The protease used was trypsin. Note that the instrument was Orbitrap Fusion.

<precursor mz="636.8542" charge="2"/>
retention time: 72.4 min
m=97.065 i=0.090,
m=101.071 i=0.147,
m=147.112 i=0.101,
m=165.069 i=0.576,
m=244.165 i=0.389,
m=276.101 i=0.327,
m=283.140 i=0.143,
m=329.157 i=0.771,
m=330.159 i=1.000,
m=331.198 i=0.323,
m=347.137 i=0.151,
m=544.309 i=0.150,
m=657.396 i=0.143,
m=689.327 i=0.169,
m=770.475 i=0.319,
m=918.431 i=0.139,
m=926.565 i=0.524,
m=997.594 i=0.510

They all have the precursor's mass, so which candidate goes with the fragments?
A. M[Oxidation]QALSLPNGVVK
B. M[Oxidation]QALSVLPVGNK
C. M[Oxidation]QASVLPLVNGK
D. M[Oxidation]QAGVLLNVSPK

Option D, M[Oxidation]QAGVLLNVSPK.

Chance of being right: 99%
Fragment ions: 147.112 (y1), 244.165 (y2), 331.198 (y3), 544.309 (y5), 657.396 (y6), 770.475 (y7), 926.565 (y9), 997.594 (y10), 276.101 (b2), 347.137 (b3), 283.140 (b3-CH4SO), 101.071 (imm(Q))